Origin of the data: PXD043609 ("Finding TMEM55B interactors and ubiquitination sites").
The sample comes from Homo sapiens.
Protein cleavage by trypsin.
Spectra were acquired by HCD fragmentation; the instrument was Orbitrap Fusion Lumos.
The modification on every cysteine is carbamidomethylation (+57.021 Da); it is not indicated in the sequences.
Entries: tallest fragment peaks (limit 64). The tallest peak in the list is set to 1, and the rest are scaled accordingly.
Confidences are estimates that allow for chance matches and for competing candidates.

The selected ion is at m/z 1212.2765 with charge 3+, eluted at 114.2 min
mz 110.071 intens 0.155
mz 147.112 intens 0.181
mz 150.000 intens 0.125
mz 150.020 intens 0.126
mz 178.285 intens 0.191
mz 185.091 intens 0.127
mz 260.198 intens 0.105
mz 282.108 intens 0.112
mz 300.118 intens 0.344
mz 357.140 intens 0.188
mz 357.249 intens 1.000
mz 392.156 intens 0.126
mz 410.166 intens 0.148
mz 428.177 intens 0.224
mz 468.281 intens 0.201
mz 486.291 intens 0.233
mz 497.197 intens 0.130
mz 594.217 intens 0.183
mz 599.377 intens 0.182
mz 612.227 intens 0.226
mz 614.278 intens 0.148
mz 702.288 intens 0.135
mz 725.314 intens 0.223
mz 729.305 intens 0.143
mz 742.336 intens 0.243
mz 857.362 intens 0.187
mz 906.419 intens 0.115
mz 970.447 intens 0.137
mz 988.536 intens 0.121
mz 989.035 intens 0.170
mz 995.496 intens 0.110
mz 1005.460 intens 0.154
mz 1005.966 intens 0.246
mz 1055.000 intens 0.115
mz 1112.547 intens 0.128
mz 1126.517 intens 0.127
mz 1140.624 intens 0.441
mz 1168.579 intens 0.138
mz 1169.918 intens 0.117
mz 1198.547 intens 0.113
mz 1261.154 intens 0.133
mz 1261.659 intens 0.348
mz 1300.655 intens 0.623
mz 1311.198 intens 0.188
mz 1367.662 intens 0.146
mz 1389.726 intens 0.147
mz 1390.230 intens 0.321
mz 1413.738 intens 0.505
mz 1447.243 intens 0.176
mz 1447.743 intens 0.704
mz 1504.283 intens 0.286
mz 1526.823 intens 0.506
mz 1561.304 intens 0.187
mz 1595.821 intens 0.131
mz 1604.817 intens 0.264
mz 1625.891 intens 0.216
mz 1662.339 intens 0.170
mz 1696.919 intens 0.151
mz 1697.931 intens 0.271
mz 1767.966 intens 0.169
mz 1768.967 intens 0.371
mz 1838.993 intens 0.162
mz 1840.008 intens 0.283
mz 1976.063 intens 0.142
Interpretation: AGPSDSNLDGTVTEMAIHAAAVLLCGQNELLEPLK
Confidence in the match: 0.99
Mods: only the fixed ones
Formula: C155H256N42O54S2
Theoretical neutral mass: 3633.8018 Da
Precursor error: +1.6 ppm
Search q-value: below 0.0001
Source protein: E3 ubiquitin-protein ligase RNF213 (RNF213, Q63HN8)
Order taken from the database: A1-D5, S6-L8, G10-V12, T13-I17, G26-L30
Peaks accounted for:
147.112: y1+
260.198: y2+
357.249: y3+
486.291: y4+
599.377: y5+
1140.624: y10+
1300.655: y11+
1413.738: y12+
1526.823: y13+
1625.891: y14+
1696.919: y15+
1767.966: y16+
1838.993: y17+
1976.063: y18+
988.536: y18++
1261.154: y23++
1389.726: y26++
1447.243: y27++
428.177: b5+
742.336: b8+
857.362: b9+
1005.460: b21++
1055.000: b22++
468.281: y4-H2O+
1595.821: y30-NH3++
410.166: b5-H2O+
497.197: b6-H2O+
612.227: b7-NH3+
725.314: b8-NH3+
185.091: PS internal
282.108: PSD-H2O internal
300.118: PSD internal
357.140: GPSD internal
614.278: PSDSNL internal
110.071: imm(H)
989.035: y18++ isotope
1005.966: b21++ isotope
1261.659: y23++ isotope
1390.230: y26++ isotope
1697.931: y15+ isotope
1840.008: y17+ isotope